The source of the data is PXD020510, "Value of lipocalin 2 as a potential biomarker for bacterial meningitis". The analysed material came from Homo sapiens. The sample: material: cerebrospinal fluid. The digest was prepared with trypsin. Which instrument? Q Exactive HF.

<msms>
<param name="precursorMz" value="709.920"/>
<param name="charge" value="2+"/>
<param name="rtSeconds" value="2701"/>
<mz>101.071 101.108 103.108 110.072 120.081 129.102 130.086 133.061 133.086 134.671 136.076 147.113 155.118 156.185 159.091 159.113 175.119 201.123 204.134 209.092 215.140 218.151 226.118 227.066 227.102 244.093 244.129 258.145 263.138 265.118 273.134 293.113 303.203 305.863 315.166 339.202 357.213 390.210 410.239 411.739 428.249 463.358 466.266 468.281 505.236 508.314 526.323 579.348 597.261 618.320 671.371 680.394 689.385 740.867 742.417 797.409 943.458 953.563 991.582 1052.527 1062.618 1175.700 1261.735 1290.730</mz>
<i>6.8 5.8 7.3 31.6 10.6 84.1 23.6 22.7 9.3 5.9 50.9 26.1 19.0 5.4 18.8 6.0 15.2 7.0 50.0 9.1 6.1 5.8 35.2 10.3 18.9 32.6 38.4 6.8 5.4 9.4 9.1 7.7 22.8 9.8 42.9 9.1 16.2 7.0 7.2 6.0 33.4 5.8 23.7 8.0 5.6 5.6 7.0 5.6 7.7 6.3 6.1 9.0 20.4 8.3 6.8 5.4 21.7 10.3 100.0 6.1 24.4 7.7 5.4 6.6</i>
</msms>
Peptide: KDIAPTLTLYVGK
Reliability: confident, 99%
Theoretical neutral mass: 1417.8181 Da
Share of listed intensity explained: 62%
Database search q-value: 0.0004
Precursor neutral mass: 1417.825 Da
Termini: one end was not made by the enzyme
Order not fixed by the main ion series: P5-L7
Fragment ions:
- 101.108: a_1+
- 129.102: y_1-H2O+
- 130.086: y_1-NH3+
- 136.076: Y immonium
- 147.113: y_1+
- 204.134: y_2+
- 215.140: int(TL)
- 226.118: b_2-H2O+
- 227.102: b_2-NH3+
- 244.129: b_2+
- 263.138: int(YV)
- 303.203: y_3+
- 339.202: b_3-H2O+
- 357.213: b_3+
- 410.239: b_4-H2O+
- 411.739: b_8-H2O++
- 428.249: b_4+
- 466.266: y_4+
- 468.281: b_9-H2O++
- 526.323: int(PTLTL)
- 579.348: y_5+
- 680.394: y_6+
- 689.385: int(PTLTLY)
- 953.563: b_9+
- 991.582: y_9+
- 1062.618: y_10+
- 1175.700: y_11+
- 1290.730: y_12+